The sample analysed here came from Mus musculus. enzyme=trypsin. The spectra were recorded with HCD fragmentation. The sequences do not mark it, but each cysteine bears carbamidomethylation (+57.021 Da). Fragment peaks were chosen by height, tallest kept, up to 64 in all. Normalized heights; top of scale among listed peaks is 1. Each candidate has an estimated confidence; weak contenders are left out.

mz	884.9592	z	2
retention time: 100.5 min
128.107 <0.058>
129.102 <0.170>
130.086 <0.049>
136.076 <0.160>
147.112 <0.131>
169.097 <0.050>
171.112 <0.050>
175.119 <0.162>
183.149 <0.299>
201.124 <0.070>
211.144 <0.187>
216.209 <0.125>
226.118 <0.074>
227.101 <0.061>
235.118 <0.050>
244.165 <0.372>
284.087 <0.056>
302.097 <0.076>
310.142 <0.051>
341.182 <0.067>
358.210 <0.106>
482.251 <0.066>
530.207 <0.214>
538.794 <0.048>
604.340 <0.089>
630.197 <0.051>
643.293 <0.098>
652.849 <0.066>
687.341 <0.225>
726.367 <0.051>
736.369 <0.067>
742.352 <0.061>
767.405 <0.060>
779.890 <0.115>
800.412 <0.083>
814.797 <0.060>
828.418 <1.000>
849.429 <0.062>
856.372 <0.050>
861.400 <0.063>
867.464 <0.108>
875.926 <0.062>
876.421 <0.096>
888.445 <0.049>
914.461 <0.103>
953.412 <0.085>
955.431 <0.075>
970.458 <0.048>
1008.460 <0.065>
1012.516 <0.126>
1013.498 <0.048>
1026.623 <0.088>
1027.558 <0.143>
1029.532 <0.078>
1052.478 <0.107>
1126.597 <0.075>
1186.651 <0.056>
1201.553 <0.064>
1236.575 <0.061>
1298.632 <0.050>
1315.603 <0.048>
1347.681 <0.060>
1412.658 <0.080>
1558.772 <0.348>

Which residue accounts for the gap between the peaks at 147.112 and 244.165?
Delta = 97.053; match: proline (P) (residue mass 97.053).

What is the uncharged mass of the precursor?
1767.904 Da, found by subtracting 1.00728 from the m/z and multiplying the difference by 2.

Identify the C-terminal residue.
Lysine, i.e. K.

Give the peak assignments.
147.112 y1 +K; 244.165 y2 +P; 358.210 y3 +N; 604.340 y5 +FV; 1026.623 y9; 1186.651 y10 +C; 1558.772 y13 +PDC; 779.890 y13++; 828.418 y14++ +P; 211.144 b2 +LP; 953.412 b8; 129.102 y1-H2O; 130.086 y1-NH3; 341.182 y3-NH3; 183.149 a2; 310.142 int(PPD); 630.197 int(PPDCC)

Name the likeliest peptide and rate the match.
{"LPPDCCPLLVFVNPK": "99%"}

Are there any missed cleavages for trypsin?
No site was missed.

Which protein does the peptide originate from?
Diacylglycerol kinase theta (Dgkq, Q6P5E8), residues 574 to 588.

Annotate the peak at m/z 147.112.
At m/z 147.112 the ion is y1, which denotes the last residue (K), charge 1+.

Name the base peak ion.
The peak at m/z 828.418 is assigned to y14++, which represents the last 14 residues (PPDCCPLLVFVNPK), charge 2+.